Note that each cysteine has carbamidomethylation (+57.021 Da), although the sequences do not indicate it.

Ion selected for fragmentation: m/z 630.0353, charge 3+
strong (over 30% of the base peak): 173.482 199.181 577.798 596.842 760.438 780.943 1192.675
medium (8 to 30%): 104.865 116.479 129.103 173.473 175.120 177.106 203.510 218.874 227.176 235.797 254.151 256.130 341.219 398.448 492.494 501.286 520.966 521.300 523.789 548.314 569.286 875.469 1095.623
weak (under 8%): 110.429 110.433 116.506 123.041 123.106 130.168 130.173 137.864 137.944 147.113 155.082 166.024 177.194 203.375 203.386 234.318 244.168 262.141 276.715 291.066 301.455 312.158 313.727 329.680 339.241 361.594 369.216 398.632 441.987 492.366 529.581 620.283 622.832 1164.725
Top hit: ILTPGTLPPQIRPIEDK (confidence 0.90)
PTMs: none
Monoisotopic mass: 1887.0829 Da
Error: +0.6 ppm
Matched intensity: 33%
Bonds covered: 6 of 16
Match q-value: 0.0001
From protein: Phenylacetate-coenzyme A ligase, putative (DVU_3253, Q726B2)
Fragment matches: 1192.675 is y10 | 596.842 is y10++ | 199.181 is a2 | 780.943 is y14++ | 227.176 is b2 | 548.314 is y9++ | 521.300 is y14+++ isotope | 256.130 is internal TPG | 129.103 is y1-H2O | 520.966 is y14+++ | 1095.623 is y9 | 369.216 is internal LTPG | 262.141 is y2 | 147.113 is y1

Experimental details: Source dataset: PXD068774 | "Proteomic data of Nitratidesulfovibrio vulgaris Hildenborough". The sample comes from Nitratidesulfovibrio vulgaris str. Hildenborough. The sample: strain: Hildenborough DSM 644; material: whole cell pellet; treatment: no sulfamethoxazole; dose: 0 µM; medium: hydrogen, acetate, sulfate; time: day 31, late stationary phase; extract: tryptic digest of crude extract. For digestion, trypsin was used. Tandem mass spectra were obtained on Orbitrap Fusion by means of HCD fragmentation.